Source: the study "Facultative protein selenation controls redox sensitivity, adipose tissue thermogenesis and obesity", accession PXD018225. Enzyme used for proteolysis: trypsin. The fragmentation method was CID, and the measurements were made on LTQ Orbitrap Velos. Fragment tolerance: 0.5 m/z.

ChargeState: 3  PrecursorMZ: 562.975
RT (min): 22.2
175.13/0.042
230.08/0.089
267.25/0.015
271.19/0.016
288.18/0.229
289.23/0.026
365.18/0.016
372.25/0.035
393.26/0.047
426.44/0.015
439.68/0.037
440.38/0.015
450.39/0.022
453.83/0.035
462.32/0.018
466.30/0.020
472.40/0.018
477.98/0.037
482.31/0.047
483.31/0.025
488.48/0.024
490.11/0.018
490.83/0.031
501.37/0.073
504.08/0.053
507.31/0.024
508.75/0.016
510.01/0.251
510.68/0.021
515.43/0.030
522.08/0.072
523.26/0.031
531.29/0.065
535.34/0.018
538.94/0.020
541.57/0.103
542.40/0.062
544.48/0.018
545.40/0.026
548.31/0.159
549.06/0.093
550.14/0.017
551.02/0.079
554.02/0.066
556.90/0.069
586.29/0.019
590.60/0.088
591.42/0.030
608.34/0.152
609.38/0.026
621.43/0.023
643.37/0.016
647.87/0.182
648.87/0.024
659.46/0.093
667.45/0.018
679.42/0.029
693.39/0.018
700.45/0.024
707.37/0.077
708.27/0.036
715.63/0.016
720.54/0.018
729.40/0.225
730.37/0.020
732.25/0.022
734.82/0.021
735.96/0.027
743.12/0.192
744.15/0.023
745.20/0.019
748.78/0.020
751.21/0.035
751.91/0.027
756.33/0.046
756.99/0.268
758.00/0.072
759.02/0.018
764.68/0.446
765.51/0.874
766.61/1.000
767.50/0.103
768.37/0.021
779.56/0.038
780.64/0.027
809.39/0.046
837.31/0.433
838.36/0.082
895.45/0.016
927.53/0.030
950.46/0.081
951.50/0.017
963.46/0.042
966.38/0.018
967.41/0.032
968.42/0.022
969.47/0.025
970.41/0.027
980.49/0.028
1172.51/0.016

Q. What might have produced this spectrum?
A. {"[TMT6plex]-YGTGVGYC[Nethylmaleimide]K[TMT6plex]R": "very strong"}

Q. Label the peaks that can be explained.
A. 175.13 y1+, 393.26 b1+, 450.39 b2+, 490.83 y5++, 608.34 b4+, 609.38 b4+ 13C, 647.87 y9++, 707.37 b5+, 708.27 b5+ 13C, 756.99 b9++, 764.68 b6+, 927.53 b7+, 980.49 y5+

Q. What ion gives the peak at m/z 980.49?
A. That's y5+ at m/z 980.49, in other words the last 5 residues (GYCKR), charge 1+.

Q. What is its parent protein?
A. Acyl-CoA dehydrogenase family member 11 (Acad11, Q80XL6), residues 167 to 176.

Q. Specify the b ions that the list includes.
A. b1, b2, b4, b5, b6, b7 and b9.